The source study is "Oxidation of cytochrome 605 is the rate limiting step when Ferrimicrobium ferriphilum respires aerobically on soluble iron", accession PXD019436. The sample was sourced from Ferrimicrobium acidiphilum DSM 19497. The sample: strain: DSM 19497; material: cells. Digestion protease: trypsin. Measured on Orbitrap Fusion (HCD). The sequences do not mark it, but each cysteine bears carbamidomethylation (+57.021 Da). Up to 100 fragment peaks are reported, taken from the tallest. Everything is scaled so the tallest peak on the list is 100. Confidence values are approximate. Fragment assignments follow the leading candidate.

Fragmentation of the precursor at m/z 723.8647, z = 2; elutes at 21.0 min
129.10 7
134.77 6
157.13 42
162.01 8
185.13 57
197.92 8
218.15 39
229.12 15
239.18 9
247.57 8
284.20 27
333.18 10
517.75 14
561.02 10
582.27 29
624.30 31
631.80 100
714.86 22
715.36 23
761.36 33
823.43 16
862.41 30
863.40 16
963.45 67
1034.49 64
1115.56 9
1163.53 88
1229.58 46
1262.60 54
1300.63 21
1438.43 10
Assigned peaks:
218.15: y2
333.18: y3
624.30: y5
761.36: y6
862.41: y7
963.45: y8
1034.49: y9
517.75: y9(2+)
1163.53: y10
582.27: y10(2+)
1262.60: y11
631.80: y11(2+)
185.13: b2
284.20: b3
823.43: b8
1229.58: b11
1300.63: b12
129.10: y1-18
157.13: a2
714.86: p-18(2+)
715.36: p-17(2+)
229.12: int VE
Match: AIVEATTHYQDAK
Match confidence: almost certain, 99%
Other possibilities: -
Mods: none | Elemental formula: C63H99N17O22 | Monoisotopic mass: 1445.7151 Da | Observed mass: 1445.715 Da